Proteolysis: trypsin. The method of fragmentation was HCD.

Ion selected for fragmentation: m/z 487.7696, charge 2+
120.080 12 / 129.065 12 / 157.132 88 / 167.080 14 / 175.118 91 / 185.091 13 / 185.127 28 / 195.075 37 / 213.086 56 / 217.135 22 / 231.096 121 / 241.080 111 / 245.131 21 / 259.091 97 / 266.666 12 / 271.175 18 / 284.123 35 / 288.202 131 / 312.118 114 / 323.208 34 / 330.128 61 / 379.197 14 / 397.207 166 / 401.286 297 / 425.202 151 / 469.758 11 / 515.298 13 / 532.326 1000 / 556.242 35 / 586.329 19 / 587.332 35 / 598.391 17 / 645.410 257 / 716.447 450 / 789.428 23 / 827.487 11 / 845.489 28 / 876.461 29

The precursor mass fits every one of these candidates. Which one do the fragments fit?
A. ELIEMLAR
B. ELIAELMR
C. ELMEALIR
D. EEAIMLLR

Pick D, EEAIMLLR.

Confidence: 0.99
Peak identities: 532.326 -> y4, 716.447 -> y6, 401.286 -> y3, 645.410 -> y5, 425.202 -> b4-H2O, 288.202 -> y2, 231.096 -> a2, 312.118 -> b3-H2O, 241.080 -> b2-H2O, 259.091 -> b2, 175.118 -> y1, 157.132 -> int. AI-CO, 330.128 -> b3, 556.242 -> b5-H2O, 323.208 -> y5(2+), 185.127 -> int. AI, 845.489 -> y7, 217.135 -> int. IM-CO, 245.131 -> int. IM, 271.175 -> y2-NH3, 515.298 -> y4-NH3, 266.666 -> y4(2+)